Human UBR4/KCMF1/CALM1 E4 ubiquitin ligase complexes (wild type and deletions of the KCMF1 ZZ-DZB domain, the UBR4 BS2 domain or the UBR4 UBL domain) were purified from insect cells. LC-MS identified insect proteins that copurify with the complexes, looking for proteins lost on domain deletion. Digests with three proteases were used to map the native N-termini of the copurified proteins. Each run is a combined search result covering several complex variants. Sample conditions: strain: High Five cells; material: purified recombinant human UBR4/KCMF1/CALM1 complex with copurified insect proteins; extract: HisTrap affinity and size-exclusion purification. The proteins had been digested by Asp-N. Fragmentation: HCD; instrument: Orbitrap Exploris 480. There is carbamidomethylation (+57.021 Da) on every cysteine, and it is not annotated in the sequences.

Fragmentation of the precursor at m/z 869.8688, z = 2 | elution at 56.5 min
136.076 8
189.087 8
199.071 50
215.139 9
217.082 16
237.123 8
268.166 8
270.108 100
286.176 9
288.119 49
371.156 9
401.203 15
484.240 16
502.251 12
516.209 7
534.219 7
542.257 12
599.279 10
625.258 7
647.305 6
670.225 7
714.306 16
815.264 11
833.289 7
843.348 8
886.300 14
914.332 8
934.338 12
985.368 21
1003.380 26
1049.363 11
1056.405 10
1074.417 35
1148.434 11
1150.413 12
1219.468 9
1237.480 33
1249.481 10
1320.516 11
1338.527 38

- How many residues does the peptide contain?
  Residue count: 16.

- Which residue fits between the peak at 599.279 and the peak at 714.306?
  A residue mass of 115.027, that of asparagine (N) with deamidation, matches the observed gap of 115.027.

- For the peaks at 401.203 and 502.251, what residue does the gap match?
  Between the peaks lies a gap of 101.048, matching threonine (T), for which the residue mass is 101.048.

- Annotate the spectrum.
  136.076 = imm. Y, 189.087 = a2+, 199.071 = b2-H2O+, 215.139 = internal LT, 217.082 = b2+, 268.166 = internal TAL-H2O, 270.108 = b3-H2O+, 286.176 = internal TAL, 288.119 = b3+, 401.203 = b4+, 484.240 = b5-H2O+, 502.251 = b5+, 542.257 = y5+, 599.279 = y6+, 647.305 = b6-H2O+, 714.306 = y7+, 843.348 = y8+, 985.368 = y9-H2O+, 1003.380 = y9+, 1056.405 = y10-H2O+, 1074.417 = y10+, 1219.468 = y11-H2O+, 1237.480 = y11+, 1320.516 = y12-H2O+, 1338.527 = y12+

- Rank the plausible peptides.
  DTALTYACEN(deam)GHTDVA, very high, 99%